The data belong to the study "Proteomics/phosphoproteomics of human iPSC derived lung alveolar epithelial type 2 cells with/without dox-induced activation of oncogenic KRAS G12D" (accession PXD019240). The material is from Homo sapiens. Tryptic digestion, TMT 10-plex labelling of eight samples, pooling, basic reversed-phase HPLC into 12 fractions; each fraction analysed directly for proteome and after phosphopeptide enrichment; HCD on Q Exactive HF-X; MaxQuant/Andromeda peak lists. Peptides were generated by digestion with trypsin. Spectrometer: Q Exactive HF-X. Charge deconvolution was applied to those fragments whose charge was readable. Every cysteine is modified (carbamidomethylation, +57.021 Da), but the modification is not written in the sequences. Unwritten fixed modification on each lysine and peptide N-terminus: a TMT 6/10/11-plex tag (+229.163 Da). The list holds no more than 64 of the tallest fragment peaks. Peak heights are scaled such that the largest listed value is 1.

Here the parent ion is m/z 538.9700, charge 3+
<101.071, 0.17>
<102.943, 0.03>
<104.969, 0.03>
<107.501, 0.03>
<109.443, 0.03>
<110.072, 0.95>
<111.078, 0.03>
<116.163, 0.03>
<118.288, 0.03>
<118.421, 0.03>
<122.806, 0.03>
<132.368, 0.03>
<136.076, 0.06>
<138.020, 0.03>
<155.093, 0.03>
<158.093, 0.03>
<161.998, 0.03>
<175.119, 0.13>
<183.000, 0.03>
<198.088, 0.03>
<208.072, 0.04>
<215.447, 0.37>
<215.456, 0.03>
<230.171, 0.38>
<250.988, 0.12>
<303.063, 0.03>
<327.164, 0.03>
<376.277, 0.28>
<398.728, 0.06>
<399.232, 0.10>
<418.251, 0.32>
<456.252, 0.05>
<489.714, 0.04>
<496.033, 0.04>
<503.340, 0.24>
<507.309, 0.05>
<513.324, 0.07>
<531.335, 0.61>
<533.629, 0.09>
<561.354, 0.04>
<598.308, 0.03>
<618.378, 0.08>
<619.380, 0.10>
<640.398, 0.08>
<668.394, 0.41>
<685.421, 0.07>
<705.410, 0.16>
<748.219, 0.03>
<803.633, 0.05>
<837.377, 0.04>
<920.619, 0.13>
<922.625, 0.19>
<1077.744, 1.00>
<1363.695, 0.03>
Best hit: TSIHQNSGGQK, probability 0.99
Formula: C62[13C]8H117N19[15N]2O22 | Monoisotopic mass: 1613.8891 Da | Cleavages seen: 8 of 10 | Protein: Sentrin-specific protease 6 (SENP6, Q9GZR1) | Residues: 254-264 | Taxon: Homo sapiens
Labelled peaks:
110.07  imm(H)
531.34  b3
668.39  b4
230.17  cleaved tag
418.25  b2
376.28  y1
503.34  a3
101.07  imm(Q)
705.41  y5
618.38  y4
640.40  a4
513.32  b3-18
398.73  b5^2
561.35  y3